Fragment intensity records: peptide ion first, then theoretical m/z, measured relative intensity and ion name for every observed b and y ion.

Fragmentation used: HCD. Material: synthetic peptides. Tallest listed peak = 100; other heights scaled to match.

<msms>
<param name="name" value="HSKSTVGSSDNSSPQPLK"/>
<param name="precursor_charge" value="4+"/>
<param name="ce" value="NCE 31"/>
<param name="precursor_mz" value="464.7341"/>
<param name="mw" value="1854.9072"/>
<peaks>
<p x="357.250" relInt="100" assignment="y3+"/>
<p x="582.361" relInt="95" assignment="y5+"/>
<p x="493.731" relInt="55" assignment="b10++"/>
<p x="291.684" relInt="35" assignment="y5++"/>
<p x="550.752" relInt="25" assignment="b11++"/>
<p x="147.113" relInt="24" assignment="y1+"/>
<p x="669.393" relInt="16" assignment="y6+"/>
<p x="594.268" relInt="11" assignment="b12++"/>
<p x="225.098" relInt="9" assignment="b2+"/>
<p x="640.341" relInt="8" assignment="b6+"/>
<p x="260.197" relInt="8" assignment="y2+"/>
<p x="756.425" relInt="8" assignment="y7+"/>
<p x="485.308" relInt="5" assignment="y4+"/>
<p x="697.363" relInt="4" assignment="b7+"/>
<p x="320.674" relInt="4" assignment="b6++"/>
<p x="580.283" relInt="4" assignment="y11++"/>
<p x="986.454" relInt="4" assignment="b10+"/>
<p x="392.701" relInt="3" assignment="b8++"/>
<p x="262.136" relInt="3" assignment="b8+++"/>
<p x="784.395" relInt="3" assignment="b8+"/>
<p x="353.193" relInt="2" assignment="b3+"/>
<p x="440.225" relInt="1" assignment="b4+"/>
<p x="871.427" relInt="1" assignment="b9+"/>
<p x="271.140" relInt="1" assignment="b5++"/>
<p x="396.514" relInt="1" assignment="b12+++"/>
<p x="181.096" relInt="1" assignment="b5+++"/>
<p x="179.128" relInt="1" assignment="y3++"/>
</peaks>
</msms>

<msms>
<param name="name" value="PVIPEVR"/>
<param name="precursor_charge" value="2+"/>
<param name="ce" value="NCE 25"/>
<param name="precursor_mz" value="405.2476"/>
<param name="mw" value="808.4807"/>
<peaks>
<p x="500.283" relInt="100" assignment="y4+"/>
<p x="197.128" relInt="78" assignment="b2+"/>
<p x="613.367" relInt="67" assignment="y5+"/>
<p x="712.435" relInt="21" assignment="y6+"/>
<p x="274.187" relInt="19" assignment="y2+"/>
<p x="310.213" relInt="18" assignment="b3+"/>
<p x="307.187" relInt="3" assignment="y5++"/>
<p x="175.119" relInt="3" assignment="y1+"/>
<p x="250.645" relInt="3" assignment="y4++"/>
<p x="536.308" relInt="2" assignment="b5+"/>
<p x="403.230" relInt="1" assignment="y3+"/>
<p x="407.265" relInt="1" assignment="b4+"/>
<p x="635.376" relInt="1" assignment="b6+"/>
</peaks>
</msms>

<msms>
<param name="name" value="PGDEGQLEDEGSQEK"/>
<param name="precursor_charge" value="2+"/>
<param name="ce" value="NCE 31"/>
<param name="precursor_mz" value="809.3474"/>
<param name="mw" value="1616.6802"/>
<peaks>
<p x="1034.464" relInt="100" assignment="y9+"/>
<p x="270.108" relInt="96" assignment="b3+"/>
<p x="921.380" relInt="88" assignment="y8+"/>
<p x="792.337" relInt="71" assignment="y7+"/>
<p x="1219.544" relInt="70" assignment="y11+"/>
<p x="399.151" relInt="67" assignment="b4+"/>
<p x="677.310" relInt="56" assignment="y6+"/>
<p x="584.231" relInt="52" assignment="b6+"/>
<p x="548.267" relInt="50" assignment="y5+"/>
<p x="941.385" relInt="41" assignment="b9+"/>
<p x="697.315" relInt="40" assignment="b7+"/>
<p x="147.113" relInt="37" assignment="y1+"/>
<p x="1520.635" relInt="33" assignment="y14+"/>
<p x="276.155" relInt="30" assignment="y2+"/>
<p x="826.358" relInt="29" assignment="b8+"/>
<p x="1348.586" relInt="28" assignment="y12+"/>
<p x="155.081" relInt="23" assignment="b2+"/>
<p x="1471.582" relInt="21" assignment="b14+"/>
<p x="456.173" relInt="19" assignment="b5+"/>
<p x="1162.522" relInt="17" assignment="y10+"/>
<p x="404.214" relInt="15" assignment="y3+"/>
<p x="491.246" relInt="10" assignment="y4+"/>
<p x="760.821" relInt="9" assignment="y14++"/>
</peaks>
</msms>

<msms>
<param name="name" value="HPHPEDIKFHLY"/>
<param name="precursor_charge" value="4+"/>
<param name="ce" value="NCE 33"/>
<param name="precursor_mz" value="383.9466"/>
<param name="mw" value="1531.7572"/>
<peaks>
<p x="235.119" relInt="100" assignment="b2+"/>
<p x="182.081" relInt="26" assignment="y1+"/>
<p x="372.178" relInt="26" assignment="b3+"/>
<p x="357.154" relInt="25" assignment="b6++"/>
<p x="707.388" relInt="12" assignment="y5+"/>
<p x="432.224" relInt="10" assignment="y3+"/>
<p x="299.640" relInt="10" assignment="b5++"/>
<p x="579.293" relInt="9" assignment="y4+"/>
<p x="295.165" relInt="7" assignment="y2+"/>
<p x="410.739" relInt="6" assignment="y6++"/>
<p x="186.593" relInt="4" assignment="b3++"/>
<p x="713.300" relInt="3" assignment="b6+"/>
<p x="413.540" relInt="2" assignment="b10+++"/>
<p x="581.301" relInt="2" assignment="y9++"/>
<p x="551.277" relInt="1" assignment="b9++"/>
<p x="468.253" relInt="1" assignment="y7++"/>
<p x="826.384" relInt="1" assignment="b7+"/>
<p x="820.472" relInt="1" assignment="y6+"/>
</peaks>
</msms>

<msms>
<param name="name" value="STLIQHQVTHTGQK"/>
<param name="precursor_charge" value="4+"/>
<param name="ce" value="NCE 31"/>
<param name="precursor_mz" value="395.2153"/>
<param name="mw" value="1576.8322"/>
<peaks>
<p x="518.270" relInt="100" assignment="y9++"/>
<p x="433.241" relInt="55" assignment="y4+"/>
<p x="671.347" relInt="44" assignment="y6+"/>
<p x="189.087" relInt="41" assignment="b2+"/>
<p x="638.841" relInt="38" assignment="y11++"/>
<p x="770.416" relInt="33" assignment="y7+"/>
<p x="426.230" relInt="31" assignment="y11+++"/>
<p x="570.299" relInt="29" assignment="y5+"/>
<p x="898.474" relInt="28" assignment="y8+"/>
<p x="332.193" relInt="26" assignment="y3+"/>
<p x="147.113" relInt="23" assignment="y1+"/>
<p x="463.925" relInt="21" assignment="y12+++"/>
<p x="582.299" relInt="15" assignment="y10++"/>
<p x="1035.533" relInt="12" assignment="y9+"/>
<p x="285.653" relInt="11" assignment="y5++"/>
<p x="449.741" relInt="8" assignment="y8++"/>
<p x="345.849" relInt="8" assignment="y9+++"/>
<p x="336.177" relInt="5" assignment="y6++"/>
<p x="385.711" relInt="5" assignment="y7++"/>
<p x="388.535" relInt="5" assignment="y10+++"/>
<p x="416.223" relInt="5" assignment="b11+++"/>
<p x="275.171" relInt="4" assignment="y2+"/>
<p x="695.383" relInt="4" assignment="y12++"/>
<p x="302.171" relInt="1" assignment="b3+"/>
</peaks>
</msms>

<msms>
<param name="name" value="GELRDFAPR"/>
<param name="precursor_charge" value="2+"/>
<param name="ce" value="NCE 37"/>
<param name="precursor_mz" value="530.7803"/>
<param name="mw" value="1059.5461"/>
<peaks>
<p x="437.748" relInt="100" assignment="y7++"/>
<p x="490.277" relInt="57" assignment="y4+"/>
<p x="605.304" relInt="31" assignment="y5+"/>
<p x="175.119" relInt="29" assignment="y1+"/>
<p x="571.283" relInt="28" assignment="b5+"/>
<p x="789.389" relInt="25" assignment="b7+"/>
<p x="761.405" relInt="21" assignment="y6+"/>
<p x="272.172" relInt="19" assignment="y2+"/>
<p x="187.071" relInt="17" assignment="b2+"/>
<p x="343.209" relInt="11" assignment="y3+"/>
<p x="718.352" relInt="11" assignment="b6+"/>
<p x="456.257" relInt="8" assignment="b4+"/>
<p x="381.206" relInt="6" assignment="y6++"/>
<p x="886.442" relInt="4" assignment="b8+"/>
<p x="300.155" relInt="2" assignment="b3+"/>
<p x="502.270" relInt="1" assignment="y8++"/>
<p x="286.145" relInt="1" assignment="b5++"/>
<p x="874.489" relInt="1" assignment="y7+"/>
<p x="359.680" relInt="1" assignment="b6++"/>
<p x="395.198" relInt="1" assignment="b7++"/>
</peaks>
</msms>

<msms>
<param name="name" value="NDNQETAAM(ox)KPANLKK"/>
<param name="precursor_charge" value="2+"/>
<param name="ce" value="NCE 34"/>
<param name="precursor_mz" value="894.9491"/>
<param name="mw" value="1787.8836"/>
<peaks>
<p x="670.425" relInt="100" assignment="y6+"/>
<p x="230.077" relInt="48" assignment="b2+"/>
<p x="1016.592" relInt="31" assignment="y9+"/>
<p x="344.120" relInt="29" assignment="b3+"/>
<p x="1188.677" relInt="28" assignment="y11+"/>
<p x="1087.629" relInt="26" assignment="y10+"/>
<p x="147.113" relInt="26" assignment="y1+"/>
<p x="472.179" relInt="23" assignment="b4+"/>
<p x="275.208" relInt="23" assignment="y2+"/>
<p x="798.520" relInt="20" assignment="y7+"/>
<p x="1317.719" relInt="18" assignment="y12+"/>
</peaks>
</msms>

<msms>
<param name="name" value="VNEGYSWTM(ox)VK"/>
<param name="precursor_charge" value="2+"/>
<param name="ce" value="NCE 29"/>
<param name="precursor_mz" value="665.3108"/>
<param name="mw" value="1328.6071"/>
<peaks>
<p x="214.119" relInt="100" assignment="b2+"/>
<p x="767.376" relInt="98" assignment="y6+"/>
<p x="987.460" relInt="79" assignment="y8+"/>
<p x="1116.503" relInt="54" assignment="y9+"/>
<p x="494.264" relInt="45" assignment="y4+"/>
<p x="680.344" relInt="39" assignment="y5+"/>
<p x="930.439" relInt="33" assignment="y7+"/>
<p x="343.161" relInt="27" assignment="b3+"/>
<p x="393.217" relInt="20" assignment="y3+"/>
<p x="147.113" relInt="13" assignment="y1+"/>
<p x="1230.546" relInt="12" assignment="y10+"/>
<p x="246.181" relInt="10" assignment="y2+"/>
<p x="400.183" relInt="9" assignment="b4+"/>
<p x="615.777" relInt="6" assignment="y10++"/>
<p x="563.246" relInt="4" assignment="b5+"/>
<p x="465.723" relInt="2" assignment="y7++"/>
<p x="558.755" relInt="1" assignment="y9++"/>
<p x="650.278" relInt="1" assignment="b6+"/>
<p x="1084.440" relInt="1" assignment="b9+"/>
<p x="836.357" relInt="1" assignment="b7+"/>
<p x="1183.509" relInt="1" assignment="b10+"/>
<p x="340.675" relInt="1" assignment="y5++"/>
</peaks>
</msms>

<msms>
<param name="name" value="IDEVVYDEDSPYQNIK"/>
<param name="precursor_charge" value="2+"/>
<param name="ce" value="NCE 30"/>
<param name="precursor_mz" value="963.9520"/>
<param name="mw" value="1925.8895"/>
<peaks>
<p x="964.473" relInt="100" assignment="y8+"/>
<p x="1371.606" relInt="30" assignment="y11+"/>
<p x="358.161" relInt="28" assignment="b3+"/>
<p x="229.118" relInt="16" assignment="b2+"/>
<p x="1470.675" relInt="15" assignment="y12+"/>
<p x="762.414" relInt="15" assignment="y6+"/>
<p x="1208.543" relInt="12" assignment="y10+"/>
<p x="849.446" relInt="10" assignment="y7+"/>
<p x="457.229" relInt="9" assignment="b4+"/>
<p x="147.113" relInt="8" assignment="y1+"/>
<p x="374.240" relInt="6" assignment="y3+"/>
</peaks>
</msms>

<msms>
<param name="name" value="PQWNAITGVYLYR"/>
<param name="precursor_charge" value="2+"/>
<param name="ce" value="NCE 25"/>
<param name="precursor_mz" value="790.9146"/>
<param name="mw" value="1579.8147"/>
<peaks>
<p x="226.119" relInt="100" assignment="b2+"/>
<p x="871.467" relInt="72" assignment="y7+"/>
<p x="1355.711" relInt="64" assignment="y11+"/>
<p x="984.551" relInt="41" assignment="y8+"/>
<p x="770.420" relInt="38" assignment="y6+"/>
<p x="1169.631" relInt="31" assignment="y10+"/>
<p x="597.278" relInt="30" assignment="b5+"/>
<p x="412.198" relInt="26" assignment="b3+"/>
<p x="710.362" relInt="25" assignment="b6+"/>
<p x="1055.588" relInt="24" assignment="y9+"/>
<p x="614.330" relInt="20" assignment="y4+"/>
<p x="526.241" relInt="17" assignment="b4+"/>
<p x="338.182" relInt="9" assignment="y2+"/>
<p x="742.388" relInt="8" assignment="y12++"/>
<p x="811.410" relInt="8" assignment="b7+"/>
<p x="967.500" relInt="8" assignment="b9+"/>
<p x="451.266" relInt="8" assignment="y3+"/>
<p x="175.119" relInt="8" assignment="y1+"/>
<p x="713.398" relInt="5" assignment="y5+"/>
<p x="678.359" relInt="5" assignment="y11++"/>
<p x="1130.563" relInt="3" assignment="b10+"/>
<p x="1243.647" relInt="2" assignment="b11+"/>
<p x="868.431" relInt="2" assignment="b8+"/>
<p x="1406.710" relInt="1" assignment="b12+"/>
<p x="1483.769" relInt="1" assignment="y12+"/>
</peaks>
</msms>

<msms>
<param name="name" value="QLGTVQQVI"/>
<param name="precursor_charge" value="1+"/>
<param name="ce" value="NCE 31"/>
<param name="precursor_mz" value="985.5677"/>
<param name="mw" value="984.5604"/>
<peaks>
<p x="400.219" relInt="100" assignment="b4+"/>
<p x="499.287" relInt="96" assignment="b5+"/>
<p x="627.346" relInt="89" assignment="b6+"/>
<p x="755.405" relInt="56" assignment="b7+"/>
<p x="487.287" relInt="54" assignment="y4+"/>
<p x="242.150" relInt="52" assignment="b2+"/>
<p x="854.473" relInt="48" assignment="b8+"/>
<p x="231.170" relInt="43" assignment="y2+"/>
<p x="359.229" relInt="30" assignment="y3+"/>
<p x="299.171" relInt="24" assignment="b3+"/>
<p x="132.102" relInt="22" assignment="y1+"/>
</peaks>
</msms>

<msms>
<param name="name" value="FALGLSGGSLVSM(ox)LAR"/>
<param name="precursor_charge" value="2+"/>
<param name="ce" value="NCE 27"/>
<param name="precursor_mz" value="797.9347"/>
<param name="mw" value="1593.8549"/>
<peaks>
<p x="1093.567" relInt="100" assignment="y11+"/>
<p x="1006.535" relInt="93" assignment="y10+"/>
<p x="688.882" relInt="44" assignment="y14++"/>
<p x="389.218" relInt="33" assignment="b4+"/>
<p x="1263.673" relInt="32" assignment="y13+"/>
<p x="219.113" relInt="28" assignment="b2+"/>
<p x="593.308" relInt="26" assignment="y5+"/>
<p x="949.514" relInt="22" assignment="y9+"/>
<p x="692.376" relInt="17" assignment="y6+"/>
<p x="1206.651" relInt="16" assignment="y12+"/>
<p x="502.302" relInt="14" assignment="b5+"/>
<p x="589.334" relInt="13" assignment="b6+"/>
<p x="632.340" relInt="13" assignment="y13++"/>
<p x="892.492" relInt="11" assignment="y8+"/>
<p x="805.460" relInt="10" assignment="y7+"/>
<p x="603.829" relInt="8" assignment="y12++"/>
<p x="332.197" relInt="8" assignment="b3+"/>
<p x="175.119" relInt="7" assignment="y1+"/>
<p x="547.287" relInt="5" assignment="y11++"/>
<p x="1376.757" relInt="4" assignment="y14+"/>
<p x="359.240" relInt="4" assignment="y3+"/>
<p x="246.156" relInt="4" assignment="y2+"/>
<p x="724.401" relInt="3" assignment="y15++"/>
<p x="1002.562" relInt="3" assignment="b11+"/>
<p x="506.276" relInt="3" assignment="y4+"/>
<p x="646.356" relInt="2" assignment="b7+"/>
<p x="790.409" relInt="2" assignment="b9+"/>
<p x="703.377" relInt="2" assignment="b8+"/>
<p x="1420.750" relInt="1" assignment="b15+"/>
</peaks>
</msms>

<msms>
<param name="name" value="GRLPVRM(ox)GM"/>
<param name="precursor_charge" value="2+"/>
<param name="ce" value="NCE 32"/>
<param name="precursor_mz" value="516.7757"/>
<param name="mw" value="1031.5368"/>
<peaks>
<p x="214.130" relInt="100" assignment="b2+"/>
<p x="150.058" relInt="86" assignment="y1+"/>
<p x="706.337" relInt="78" assignment="y6+"/>
<p x="523.335" relInt="61" assignment="b5+"/>
<p x="819.422" relInt="58" assignment="y7+"/>
<p x="442.250" relInt="54" assignment="b8++"/>
<p x="340.222" relInt="49" assignment="b6++"/>
<p x="207.080" relInt="47" assignment="y2+"/>
<p x="353.672" relInt="40" assignment="y6++"/>
</peaks>
</msms>